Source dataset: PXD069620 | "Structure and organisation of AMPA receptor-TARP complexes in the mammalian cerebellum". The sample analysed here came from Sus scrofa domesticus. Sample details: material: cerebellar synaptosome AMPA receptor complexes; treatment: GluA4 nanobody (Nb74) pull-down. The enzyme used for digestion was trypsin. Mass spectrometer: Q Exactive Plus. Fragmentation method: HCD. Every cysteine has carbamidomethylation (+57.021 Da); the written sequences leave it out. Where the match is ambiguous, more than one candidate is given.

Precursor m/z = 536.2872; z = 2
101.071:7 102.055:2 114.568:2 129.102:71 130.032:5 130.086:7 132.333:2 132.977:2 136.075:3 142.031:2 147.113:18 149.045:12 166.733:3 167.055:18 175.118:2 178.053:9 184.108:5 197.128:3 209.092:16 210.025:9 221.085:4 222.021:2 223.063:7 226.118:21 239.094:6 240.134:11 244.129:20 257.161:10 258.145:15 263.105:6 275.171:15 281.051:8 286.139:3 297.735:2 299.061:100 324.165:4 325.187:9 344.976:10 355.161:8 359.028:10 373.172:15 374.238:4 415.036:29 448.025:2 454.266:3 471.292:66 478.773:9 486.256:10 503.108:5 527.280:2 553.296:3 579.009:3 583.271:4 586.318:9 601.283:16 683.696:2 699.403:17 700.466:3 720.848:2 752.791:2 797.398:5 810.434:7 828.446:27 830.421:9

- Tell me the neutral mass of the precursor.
  M = (m/z − 1.00728) × 2 = 1070.560 Da.

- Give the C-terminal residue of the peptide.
  Lysine (K).

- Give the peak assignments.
  imm Q (101.071) | imm E (102.055) | y1-H2O (129.102) | y1-NH3 (130.086) | y1 (147.113) | int(PV) (197.128) | b2-H2O (226.118) | b2 (244.129) | y2-H2O (257.161) | y2-NH3 (258.145) | y2 (275.171) | int(PVQ) (325.187) | b3-H2O (355.161) | b3 (373.172) | y3 (374.238) | y4-NH3 (454.266) | y4 (471.292) | y8++ (478.773) | b4 (486.256) | prec-H2O++ (527.280) | b5-H2O (583.271) | y5 (586.318) | b5 (601.283) | y6 (699.403) | b7 (797.398) | y7-H2O (810.434) | y7 (828.446)

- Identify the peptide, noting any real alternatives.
  N[+0.9840]KELDPVQK
How sure: 99%
Could also be: none

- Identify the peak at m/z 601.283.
  Ion b5 is the peak at m/z 601.283: the first 5 residues (NKELD), charge 1+.

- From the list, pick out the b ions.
  b2, b3, b4, b5 and b7.

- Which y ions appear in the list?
  y1, y2, y3, y4, y5, y6, y7 and y8.